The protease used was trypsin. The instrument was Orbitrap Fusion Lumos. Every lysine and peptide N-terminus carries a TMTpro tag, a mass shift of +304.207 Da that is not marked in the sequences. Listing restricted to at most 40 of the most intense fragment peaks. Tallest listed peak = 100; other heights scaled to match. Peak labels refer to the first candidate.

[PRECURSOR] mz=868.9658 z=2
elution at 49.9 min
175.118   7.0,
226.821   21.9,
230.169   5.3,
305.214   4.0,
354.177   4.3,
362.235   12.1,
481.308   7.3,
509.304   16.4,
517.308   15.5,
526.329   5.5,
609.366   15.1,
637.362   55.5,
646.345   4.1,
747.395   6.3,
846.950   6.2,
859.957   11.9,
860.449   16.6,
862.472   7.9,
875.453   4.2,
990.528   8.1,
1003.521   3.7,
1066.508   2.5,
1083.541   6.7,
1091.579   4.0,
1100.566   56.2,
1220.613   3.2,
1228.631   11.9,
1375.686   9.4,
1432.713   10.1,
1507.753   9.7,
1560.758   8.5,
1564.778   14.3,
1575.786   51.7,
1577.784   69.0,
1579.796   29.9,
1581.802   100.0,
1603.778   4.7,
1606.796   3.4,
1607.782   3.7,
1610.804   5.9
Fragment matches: 1100.566 (y9), 637.362 (b3), 860.449 (prec-17^2), 509.304 (b2), 517.308 (y4), 609.366 (a3), 362.235 (b1), 859.957 (prec-18^2), 1228.631 (y10), 1432.713 (b10-17), 1375.686 (y11), 990.528 (b6), 862.472 (b5), 481.308 (a2), 175.118 (y1), 1083.541 (y9-17), 747.395 (y6), 354.177 (internal QPQ), 875.453 (y7), 646.345 (y5), 1091.579 (b7), 305.214 (cleaved tag), 1003.521 (y8), 1220.613 (b8)
Interpretation: GFQPQQTEQTLR [99%]
Modified residues: only the fixed ones
Elemental formula: C69[13C]7H122N20[15N]2O24
Matched intensity: 47%
Backbone bonds with an ion: 9 of 11
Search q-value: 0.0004
Residues the ladder does not order: Q9-L11